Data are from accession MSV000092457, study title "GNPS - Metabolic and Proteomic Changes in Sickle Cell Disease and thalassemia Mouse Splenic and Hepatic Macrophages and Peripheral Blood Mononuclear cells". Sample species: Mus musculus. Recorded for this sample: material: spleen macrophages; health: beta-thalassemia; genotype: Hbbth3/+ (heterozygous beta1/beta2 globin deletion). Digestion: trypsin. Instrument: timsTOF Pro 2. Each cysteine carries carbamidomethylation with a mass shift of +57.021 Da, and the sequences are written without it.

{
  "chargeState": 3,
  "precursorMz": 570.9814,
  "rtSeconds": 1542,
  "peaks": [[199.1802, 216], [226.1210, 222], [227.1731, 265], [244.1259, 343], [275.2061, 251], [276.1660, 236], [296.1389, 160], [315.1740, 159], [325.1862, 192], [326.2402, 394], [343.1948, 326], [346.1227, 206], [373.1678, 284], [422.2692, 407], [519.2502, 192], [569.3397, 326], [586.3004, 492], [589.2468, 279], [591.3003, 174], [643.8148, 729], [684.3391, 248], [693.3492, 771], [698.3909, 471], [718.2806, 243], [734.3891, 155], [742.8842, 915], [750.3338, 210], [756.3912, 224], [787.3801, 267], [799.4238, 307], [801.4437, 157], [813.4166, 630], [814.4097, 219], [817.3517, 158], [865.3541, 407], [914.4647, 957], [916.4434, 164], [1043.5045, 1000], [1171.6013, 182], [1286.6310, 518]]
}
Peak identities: a2 at 199.1802 | b2 at 227.1731 | y2 at 275.2061 | b3 at 326.2402 | int(VDK) at 343.1948 | int(ETD) at 346.1227 | int(DKE) at 373.1678 | y3 at 422.2692 | y4 at 569.3397 | y9 2+ at 586.3004 | y10 2+ at 643.8148 | y11-H2O 2+ at 684.3391 | y11 2+ at 693.3492 | y5 at 698.3909 | y12 2+ at 742.8842 | y13 2+ at 799.4238 | y6 at 813.4166 | y7 at 914.4647 | y8 at 1043.5045 | y9 at 1171.6013 | y10 at 1286.6310
Putative peptide: LLVVDKETDEFFKK
Probability: 0.99
Other candidates: none found
PTMs: none
Chemical formula: C80H127N17O24
Monoisotopic mass: 1709.9240 Da
Protein: Na(+)/H(+) exchange regulatory cofactor NHE-RF1 (Nherf1, P70441)
Position in protein: 223-236
Taxon: Mus musculus
Precursor neutral mass: 1709.922 Da
Order not fixed by the main ion series: none